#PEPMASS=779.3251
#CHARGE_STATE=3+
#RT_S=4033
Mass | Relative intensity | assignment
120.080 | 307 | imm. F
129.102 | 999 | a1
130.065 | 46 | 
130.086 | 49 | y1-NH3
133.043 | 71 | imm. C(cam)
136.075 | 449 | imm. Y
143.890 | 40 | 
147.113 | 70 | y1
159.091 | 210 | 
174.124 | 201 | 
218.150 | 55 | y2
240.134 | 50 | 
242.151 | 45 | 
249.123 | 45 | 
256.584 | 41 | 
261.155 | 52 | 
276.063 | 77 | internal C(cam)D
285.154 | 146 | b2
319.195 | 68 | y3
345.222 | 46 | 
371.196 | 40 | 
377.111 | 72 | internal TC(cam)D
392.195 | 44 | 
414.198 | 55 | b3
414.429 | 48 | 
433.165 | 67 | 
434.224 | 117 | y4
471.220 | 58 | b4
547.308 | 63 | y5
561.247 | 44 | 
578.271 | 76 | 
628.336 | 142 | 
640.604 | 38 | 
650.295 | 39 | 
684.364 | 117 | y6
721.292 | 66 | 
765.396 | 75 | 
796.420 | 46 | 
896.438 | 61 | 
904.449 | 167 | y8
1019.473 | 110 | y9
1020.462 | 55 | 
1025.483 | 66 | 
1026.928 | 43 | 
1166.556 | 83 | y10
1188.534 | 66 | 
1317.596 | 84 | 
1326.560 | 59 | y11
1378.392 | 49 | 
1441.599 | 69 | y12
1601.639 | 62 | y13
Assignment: (cam)-VQEGYTC(cam)DC(cam)FDGYHLDTAK
Certainty: 0.75

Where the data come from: The sample is from Homo sapiens. Conditions of this sample: material: L-PRF conditioned medium; extract: conditioned medium, 3 kDa ultrafiltration. The proteins underwent trypsin digestion. Fragment spectra were generated by HCD and measured on LTQ Orbitrap Elite.